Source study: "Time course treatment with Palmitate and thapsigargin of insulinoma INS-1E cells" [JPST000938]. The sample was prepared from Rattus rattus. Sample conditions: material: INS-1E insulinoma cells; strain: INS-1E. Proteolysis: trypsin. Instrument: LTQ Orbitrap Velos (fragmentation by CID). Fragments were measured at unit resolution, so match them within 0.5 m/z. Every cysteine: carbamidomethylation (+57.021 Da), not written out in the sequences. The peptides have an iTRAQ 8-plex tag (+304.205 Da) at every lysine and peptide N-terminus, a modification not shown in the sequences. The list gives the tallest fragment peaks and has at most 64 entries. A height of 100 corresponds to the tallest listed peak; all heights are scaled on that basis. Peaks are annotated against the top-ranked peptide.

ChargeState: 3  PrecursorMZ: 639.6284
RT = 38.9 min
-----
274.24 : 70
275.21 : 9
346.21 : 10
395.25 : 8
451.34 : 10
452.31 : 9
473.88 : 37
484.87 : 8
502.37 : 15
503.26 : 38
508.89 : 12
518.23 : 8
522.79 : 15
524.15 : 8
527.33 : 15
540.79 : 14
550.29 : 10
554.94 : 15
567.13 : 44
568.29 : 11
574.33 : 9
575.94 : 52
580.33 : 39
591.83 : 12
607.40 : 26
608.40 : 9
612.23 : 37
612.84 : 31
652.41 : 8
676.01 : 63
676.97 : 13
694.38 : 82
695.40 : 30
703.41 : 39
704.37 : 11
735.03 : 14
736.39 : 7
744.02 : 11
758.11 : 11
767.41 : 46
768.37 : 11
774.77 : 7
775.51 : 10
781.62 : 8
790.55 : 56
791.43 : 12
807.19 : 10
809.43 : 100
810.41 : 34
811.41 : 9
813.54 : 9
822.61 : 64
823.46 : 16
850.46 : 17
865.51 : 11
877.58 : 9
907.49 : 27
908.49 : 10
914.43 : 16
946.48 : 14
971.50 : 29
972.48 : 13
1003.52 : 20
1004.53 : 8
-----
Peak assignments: 274.24 -> y2, 473.88 -> y8++, 502.37 -> y9++, 550.29 -> y4, 554.94 -> b7++, 575.94 -> y10++, 607.40 -> y5, 608.40 -> y5 isotope, 612.23 -> b8++, 676.01 -> y12++, 694.38 -> y6, 695.40 -> y6 isotope, 758.11 -> b11++, 767.41 -> b4, 768.37 -> b4 isotope, 809.43 -> y7, 810.41 -> y7 isotope, 813.54 -> b12-H2O++, 822.61 -> b12++, 914.43 -> b5, 946.48 -> y8, 971.50 -> b6, 972.48 -> b6 isotope, 1003.52 -> y9, 1004.53 -> y9 isotope
First choice: M[+15.9949]DAEFGHDSGFEVR
Estimated confidence: 99%
Chemical formula: C75[13C]7H121N22[15N]O28S
Monoisotopic mass: 1915.8677 Da
Precursor error: -2.3 ppm
Intensity explained: 57%
Bonds covered: 10 of 13
Protein: Amyloid-beta precursor protein (App, P08592)
Order not fixed by the main ion series: M1-D2, A3-E4, V13-R14